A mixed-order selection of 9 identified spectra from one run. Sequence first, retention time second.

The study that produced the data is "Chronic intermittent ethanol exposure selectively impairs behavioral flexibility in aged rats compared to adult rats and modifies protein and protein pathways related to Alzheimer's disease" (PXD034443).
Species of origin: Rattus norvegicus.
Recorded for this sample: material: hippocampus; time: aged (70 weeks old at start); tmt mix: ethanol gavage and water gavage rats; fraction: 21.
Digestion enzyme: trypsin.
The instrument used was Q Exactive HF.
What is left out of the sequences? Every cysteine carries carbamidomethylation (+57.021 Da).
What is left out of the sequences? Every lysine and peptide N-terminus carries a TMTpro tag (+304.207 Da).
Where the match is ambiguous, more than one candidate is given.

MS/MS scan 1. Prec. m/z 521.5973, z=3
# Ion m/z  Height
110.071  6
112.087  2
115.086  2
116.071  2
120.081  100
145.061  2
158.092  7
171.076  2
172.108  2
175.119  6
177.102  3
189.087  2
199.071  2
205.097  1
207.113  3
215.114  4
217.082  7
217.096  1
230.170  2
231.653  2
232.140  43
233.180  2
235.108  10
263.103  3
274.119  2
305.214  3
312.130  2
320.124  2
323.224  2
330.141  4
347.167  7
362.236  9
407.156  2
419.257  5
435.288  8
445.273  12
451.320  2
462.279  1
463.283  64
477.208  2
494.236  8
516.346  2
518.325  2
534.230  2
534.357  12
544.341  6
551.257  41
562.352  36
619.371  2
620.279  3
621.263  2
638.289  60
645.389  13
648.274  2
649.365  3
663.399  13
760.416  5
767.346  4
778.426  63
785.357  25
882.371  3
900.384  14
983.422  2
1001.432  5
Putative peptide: GTVTDFSGFDGR 99%
Fragment assignments: {"112.087": "immonium R-NH3", "120.081": "immonium F", "145.061": "int SG", "158.092": "y1-NH3", "175.119": "y1", "177.102": "int GF-CO", "189.087": "int TD-CO", "199.071": "int TD-H2O", "205.097": "int GF", "207.113": "int FS-CO", "215.114": "y2-NH3", "217.082": "int TD", "217.096": "int FS-H2O", "232.140": "y2", "235.108": "int FS", "263.103": "int DF", "305.214": "tag ion", "320.124": "int GFD", "330.141": "y3-NH3", "347.167": "y3", "362.236": "b1", "407.156": "int DFSG", "435.288": "a2", "445.273": "b2-H2O", "463.283": "b2", "477.208": "y4-NH3", "494.236": "y4", "534.230": "y5-NH3", "534.357": "a3", "544.341": "b3-H2O", "551.257": "y5", "562.352": "b3", "620.279": "y6-H2O", "621.263": "y6-NH3", "638.289": "y6", "645.389": "b4-H2O", "663.399": "b4", "760.416": "b5-H2O", "767.346": "y7-H2O", "778.426": "b5", "785.357": "y7", "882.371": "y8-H2O", "900.384": "y8", "983.422": "y9-H2O", "1001.432": "y9"}
tR = 59.5 min

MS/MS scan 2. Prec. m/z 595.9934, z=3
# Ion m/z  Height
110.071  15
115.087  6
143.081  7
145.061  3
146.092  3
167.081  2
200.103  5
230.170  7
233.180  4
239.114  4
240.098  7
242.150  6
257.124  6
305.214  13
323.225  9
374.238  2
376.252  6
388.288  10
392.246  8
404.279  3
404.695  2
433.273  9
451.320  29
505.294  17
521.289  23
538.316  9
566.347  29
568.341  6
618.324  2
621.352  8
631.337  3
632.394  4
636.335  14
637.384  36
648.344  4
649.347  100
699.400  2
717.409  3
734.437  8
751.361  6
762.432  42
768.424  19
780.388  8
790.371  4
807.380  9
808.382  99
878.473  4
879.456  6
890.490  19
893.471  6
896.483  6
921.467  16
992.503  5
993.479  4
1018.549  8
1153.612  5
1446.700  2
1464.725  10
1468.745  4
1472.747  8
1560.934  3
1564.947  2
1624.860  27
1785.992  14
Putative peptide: SEQIQQMADK 99%
Fragment assignments: {"242.150": "int QI", "257.124": "int QQ", "305.214": "tag ion", "392.246": "b1", "451.320": "y1", "521.289": "b2", "566.347": "y2", "621.352": "a3", "631.337": "b3-H2O", "637.384": "y3", "649.347": "b3", "734.437": "a4", "762.432": "b4", "768.424": "y4", "878.473": "y5-H2O", "879.456": "y5-NH3", "890.490": "b5", "896.483": "y5", "1018.549": "b6"}
tR = 48.6 min

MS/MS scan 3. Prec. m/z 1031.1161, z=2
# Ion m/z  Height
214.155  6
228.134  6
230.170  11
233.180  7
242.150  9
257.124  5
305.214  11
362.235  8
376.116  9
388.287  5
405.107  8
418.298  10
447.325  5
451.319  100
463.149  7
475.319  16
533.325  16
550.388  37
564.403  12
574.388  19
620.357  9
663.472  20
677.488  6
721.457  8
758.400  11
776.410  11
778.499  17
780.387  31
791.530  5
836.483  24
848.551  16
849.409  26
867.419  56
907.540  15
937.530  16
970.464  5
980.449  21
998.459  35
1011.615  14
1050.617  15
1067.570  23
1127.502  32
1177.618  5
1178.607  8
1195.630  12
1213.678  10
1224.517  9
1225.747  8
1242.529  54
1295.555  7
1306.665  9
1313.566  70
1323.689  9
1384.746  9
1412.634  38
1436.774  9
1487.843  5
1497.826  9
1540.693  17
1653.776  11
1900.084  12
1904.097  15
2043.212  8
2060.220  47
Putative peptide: GLVFDTLYGNLLK 99%
Fragment assignments: {"305.214": "tag ion", "362.235": "b1", "447.325": "a2", "451.319": "y1", "475.319": "b2", "564.403": "y2", "574.388": "b3", "677.488": "y3", "721.457": "b4", "791.530": "y4", "836.483": "b5", "848.551": "y5", "937.530": "b6", "1011.615": "y6", "1050.617": "b7", "1213.678": "b8", "1225.747": "y8", "1384.746": "b10", "1487.843": "y10", "1497.826": "b11"}
Apparently also in the isolation window: LDSCSMEDAVQILQQCEDLVK (3+, m/z 1030.52): b2 533.325, y2 550.388, b3 620.357, y3 663.472, y4 778.499, b4 780.387, b5 867.419, y5 907.540, b6 998.459, y6 1067.570, b7 1127.502, y7 1195.630, b8 1242.529, b9 1313.566, y8 1323.689, b10 1412.634, y9 1436.774, b11 1540.693, b12 1653.776
tR = 99.0 min

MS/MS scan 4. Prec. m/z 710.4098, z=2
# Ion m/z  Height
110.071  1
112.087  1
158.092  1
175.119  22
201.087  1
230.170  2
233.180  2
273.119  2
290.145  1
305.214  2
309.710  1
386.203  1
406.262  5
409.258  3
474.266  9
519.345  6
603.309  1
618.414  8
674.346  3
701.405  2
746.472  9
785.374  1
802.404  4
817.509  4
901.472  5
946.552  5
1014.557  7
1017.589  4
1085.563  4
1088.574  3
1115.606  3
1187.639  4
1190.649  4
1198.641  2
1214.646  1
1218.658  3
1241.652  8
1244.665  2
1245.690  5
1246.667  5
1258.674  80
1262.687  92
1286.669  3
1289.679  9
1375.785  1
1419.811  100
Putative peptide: TLVQAEALDR 99%
Fragment assignments: {"112.087": "immonium R-NH3", "158.092": "y1-NH3", "175.119": "y1", "273.119": "y2-NH3", "290.145": "y2", "305.214": "tag ion", "386.203": "y3-NH3", "406.262": "b1", "474.266": "y4", "519.345": "b2", "603.309": "y5", "618.414": "b3", "674.346": "y6", "701.405": "precursor-H2O²⁺", "746.472": "b4", "785.374": "y7-NH3", "802.404": "y7", "817.509": "b5", "901.472": "y8", "946.552": "b6", "1014.557": "y9", "1017.589": "b7", "1245.690": "b9", "1419.811": "precursor"}
tR = 53.7 min

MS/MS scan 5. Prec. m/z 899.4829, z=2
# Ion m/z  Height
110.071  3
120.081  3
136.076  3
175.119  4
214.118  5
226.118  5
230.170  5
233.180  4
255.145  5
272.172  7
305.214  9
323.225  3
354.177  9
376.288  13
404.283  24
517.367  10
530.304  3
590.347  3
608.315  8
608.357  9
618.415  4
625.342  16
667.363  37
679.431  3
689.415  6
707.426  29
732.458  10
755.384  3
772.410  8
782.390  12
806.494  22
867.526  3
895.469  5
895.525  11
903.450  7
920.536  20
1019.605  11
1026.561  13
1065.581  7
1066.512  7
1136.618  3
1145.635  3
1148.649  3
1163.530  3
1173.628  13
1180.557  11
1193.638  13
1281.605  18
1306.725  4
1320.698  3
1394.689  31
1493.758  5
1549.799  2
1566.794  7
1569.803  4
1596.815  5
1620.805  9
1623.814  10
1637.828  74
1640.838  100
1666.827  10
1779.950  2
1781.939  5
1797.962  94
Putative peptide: VLTNYMFPQQPR 99%
Fragment assignments: {"120.081": "immonium F", "136.076": "immonium Y", "175.119": "y1", "255.145": "y2-NH3", "272.172": "y2", "305.214": "tag ion", "354.177": "int PQQ", "376.288": "a1", "404.283": "b1", "517.367": "b2", "608.315": "y5-NH3", "618.415": "b3", "625.342": "y5", "732.458": "b4", "755.384": "y6-NH3", "772.410": "y6", "867.526": "a5", "895.525": "b5", "903.450": "y7", "1026.561": "b6", "1066.512": "y8", "1145.635": "a7", "1163.530": "y9-NH3", "1173.628": "b7", "1180.557": "y9", "1281.605": "y10", "1394.689": "y11", "1797.962": "precursor"}
tR = 76.6 min

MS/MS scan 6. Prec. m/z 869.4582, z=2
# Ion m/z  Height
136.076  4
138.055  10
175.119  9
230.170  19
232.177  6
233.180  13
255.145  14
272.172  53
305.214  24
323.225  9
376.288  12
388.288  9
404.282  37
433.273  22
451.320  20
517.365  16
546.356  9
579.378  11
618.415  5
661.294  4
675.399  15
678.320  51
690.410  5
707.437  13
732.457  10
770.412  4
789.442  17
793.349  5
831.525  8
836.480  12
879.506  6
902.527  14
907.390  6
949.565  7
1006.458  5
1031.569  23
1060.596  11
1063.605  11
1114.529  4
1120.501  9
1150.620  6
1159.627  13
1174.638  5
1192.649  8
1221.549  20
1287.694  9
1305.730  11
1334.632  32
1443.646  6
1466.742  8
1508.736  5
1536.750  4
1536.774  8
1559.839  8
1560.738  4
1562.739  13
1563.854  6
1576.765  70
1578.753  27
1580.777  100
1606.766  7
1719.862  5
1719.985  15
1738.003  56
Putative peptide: VITNVNDNYEPR 99%
Fragment assignments: {"136.076": "immonium Y", "175.119": "y1", "255.145": "y2-NH3", "272.172": "y2", "305.214": "tag ion", "376.288": "a1", "404.282": "b1", "517.365": "b2", "618.415": "b3", "661.294": "y5-NH3", "678.320": "y5", "732.457": "b4", "793.349": "y6", "831.525": "b5", "907.390": "y7", "1006.458": "y8", "1060.596": "b7", "1120.501": "y9", "1174.638": "b8", "1221.549": "y10", "1334.632": "y11", "1466.742": "b10"}
Apparently also in the isolation window: QLENLEQQK (2+, m/z 869.50): y1 451.320, b2 546.356, y2 579.378, b3 675.399, y3 707.437, b4 789.442, y4 836.480, b5 902.527, y5 949.565, b6 1031.569, y6 1063.605, b7 1159.627, y7 1192.649, y8 1305.730
tR = 50.7 min

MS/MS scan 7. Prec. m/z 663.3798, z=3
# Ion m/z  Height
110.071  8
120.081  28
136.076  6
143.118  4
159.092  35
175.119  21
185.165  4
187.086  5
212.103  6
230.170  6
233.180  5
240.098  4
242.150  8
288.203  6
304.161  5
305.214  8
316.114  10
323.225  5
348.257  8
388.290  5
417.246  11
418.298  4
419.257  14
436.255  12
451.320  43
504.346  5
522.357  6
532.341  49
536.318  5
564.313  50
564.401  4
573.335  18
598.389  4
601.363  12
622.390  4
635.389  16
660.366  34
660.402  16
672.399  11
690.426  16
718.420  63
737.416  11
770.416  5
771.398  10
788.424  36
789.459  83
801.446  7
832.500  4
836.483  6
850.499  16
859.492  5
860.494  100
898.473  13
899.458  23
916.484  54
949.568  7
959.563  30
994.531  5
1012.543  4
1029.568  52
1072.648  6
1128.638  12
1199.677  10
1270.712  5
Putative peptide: NLWAAVLQQSGVLER 99%
Fragment assignments: {"159.092": "immonium W", "175.119": "y1", "242.150": "int LQ", "304.161": "y2", "305.214": "tag ion", "417.246": "y3", "419.257": "b1", "504.346": "a2", "532.341": "b2", "573.335": "y5", "660.366": "y6", "690.426": "a3", "718.420": "b3", "770.416": "y7-H2O", "771.398": "y7-NH3", "788.424": "y7", "789.459": "b4", "832.500": "a5", "860.494": "b5", "898.473": "y8-H2O", "899.458": "y8-NH3", "916.484": "y8", "959.563": "b6", "1012.543": "y9-NH3", "1029.568": "y9", "1072.648": "b7", "1128.638": "y10", "1199.677": "y11", "1270.712": "y12"}
tR = 96.5 min

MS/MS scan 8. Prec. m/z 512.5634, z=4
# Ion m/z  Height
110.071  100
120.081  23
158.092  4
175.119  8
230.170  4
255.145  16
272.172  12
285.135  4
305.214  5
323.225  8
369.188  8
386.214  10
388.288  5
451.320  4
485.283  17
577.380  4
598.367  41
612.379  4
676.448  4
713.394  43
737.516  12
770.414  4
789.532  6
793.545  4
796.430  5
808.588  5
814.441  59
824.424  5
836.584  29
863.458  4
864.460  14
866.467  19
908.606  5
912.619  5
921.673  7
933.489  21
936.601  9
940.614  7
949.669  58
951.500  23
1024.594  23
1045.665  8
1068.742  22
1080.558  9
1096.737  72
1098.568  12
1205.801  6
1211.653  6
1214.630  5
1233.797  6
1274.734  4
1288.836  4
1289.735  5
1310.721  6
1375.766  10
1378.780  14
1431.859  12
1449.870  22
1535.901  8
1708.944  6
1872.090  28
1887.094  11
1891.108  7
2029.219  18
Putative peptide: KVLFHTDLVNPR 99%
Fragment assignments: {"110.071": "immonium H", "120.081": "immonium F", "158.092": "y1-NH3", "175.119": "y1", "255.145": "y2-NH3", "272.172": "y2", "285.135": "int FH", "305.214": "tag ion", "369.188": "y3-NH3", "386.214": "y3", "485.283": "y4", "598.367": "y5", "713.394": "y6", "737.516": "b1", "796.430": "y7-H2O", "808.588": "a2", "814.441": "y7", "836.584": "b2", "921.673": "a3", "933.489": "y8-H2O", "949.669": "b3", "951.500": "y8", "1068.742": "a4", "1080.558": "y9-H2O", "1096.737": "b4", "1098.568": "y9", "1205.801": "a5", "1211.653": "y10", "1233.797": "b5", "1310.721": "y11", "1431.859": "b7-H2O", "1449.870": "b7"}
tR = 53.3 min

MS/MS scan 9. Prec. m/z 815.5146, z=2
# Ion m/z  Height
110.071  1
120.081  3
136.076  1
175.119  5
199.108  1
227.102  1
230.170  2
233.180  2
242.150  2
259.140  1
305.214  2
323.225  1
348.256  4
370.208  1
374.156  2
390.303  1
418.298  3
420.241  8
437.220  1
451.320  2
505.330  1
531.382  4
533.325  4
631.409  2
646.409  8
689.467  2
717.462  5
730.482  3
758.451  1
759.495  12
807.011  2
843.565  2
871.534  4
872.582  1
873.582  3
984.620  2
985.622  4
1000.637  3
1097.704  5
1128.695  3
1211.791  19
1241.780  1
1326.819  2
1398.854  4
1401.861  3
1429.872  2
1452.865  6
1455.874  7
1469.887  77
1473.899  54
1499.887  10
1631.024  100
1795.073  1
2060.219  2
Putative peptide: DLLILQQLLTR 99%
Fragment assignments: {"175.119": "y1", "259.140": "y2-NH3", "305.214": "tag ion", "420.241": "b1", "505.330": "a2", "533.325": "b2", "646.409": "b3", "758.451": "y6", "759.495": "b4", "871.534": "y7", "872.582": "b5", "984.620": "y8", "1000.637": "b6", "1097.704": "y9", "1128.695": "b7", "1241.780": "b8"}
tR = 101.7 min